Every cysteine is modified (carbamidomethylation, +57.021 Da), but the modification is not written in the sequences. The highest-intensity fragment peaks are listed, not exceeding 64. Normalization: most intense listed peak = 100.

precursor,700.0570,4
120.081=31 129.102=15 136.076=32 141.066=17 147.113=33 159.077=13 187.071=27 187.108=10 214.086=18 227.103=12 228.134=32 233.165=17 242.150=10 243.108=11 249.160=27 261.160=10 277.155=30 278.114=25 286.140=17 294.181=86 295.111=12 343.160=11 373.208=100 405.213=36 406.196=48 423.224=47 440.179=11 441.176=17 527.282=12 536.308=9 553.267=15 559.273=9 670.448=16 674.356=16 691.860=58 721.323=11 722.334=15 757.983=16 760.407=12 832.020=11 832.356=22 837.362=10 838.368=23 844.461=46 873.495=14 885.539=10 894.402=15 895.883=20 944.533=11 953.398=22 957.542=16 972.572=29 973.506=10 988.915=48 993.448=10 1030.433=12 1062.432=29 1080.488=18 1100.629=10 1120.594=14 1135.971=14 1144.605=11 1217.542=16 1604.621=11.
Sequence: ADVQLFM(+15.99)ADDAYSHHSGVDYADPEK
ID confidence: confident, 99%
Formula: C121H173N31O44S; Calculated monoisotopic mass: 2796.1973 Da; Matched intensity: 41%; Bonds covered: 17 of 24; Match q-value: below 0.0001; Observed mass: 2796.199 Da; Stretches of unproven order: A1-D2, Q4-L5, A11-Y12, S13-H14, G17-V18, A21-D22, P23-E24
Assigned peaks: 120.081: imm. F, 129.102: y1-18, 136.076: imm. Y, 147.113: y1, 159.077: a2, 187.071: b2, 187.108: y3(2+), 286.140: b3, 343.160: DVQ internal, 373.208: y3, 527.282: b5, 559.273: y5, 674.356: b6, 721.323: y13(2+), 722.334: y6, 837.362: y7, 838.368: y15(2+), 895.883: y16(2+), 953.398: y17(2+), 988.915: y18(2+), 993.448: y9, 1030.433: y19-64(2+), 1062.432: y19(2+), 1080.488: y10, 1135.971: y20(2+), 1217.542: y11
Further peaks fit a co-eluting peptide: ALNQSNTPLLSLK, 2+, precursor 699.90. Ions: 670.448: y6, 885.539: y8, 972.572: y9, 1100.629: y10

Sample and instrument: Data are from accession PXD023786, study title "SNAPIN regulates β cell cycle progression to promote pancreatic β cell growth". This sample is of Mus musculus origin. Conditions of this sample: strain: Min6; material: pancreatic beta cell line cells; treatment: anti-Flag pull-down; extract: Flag immunoprecipitation eluate. Digestion was done with trypsin. Instrument and fragmentation method: Orbitrap Fusion Lumos, HCD.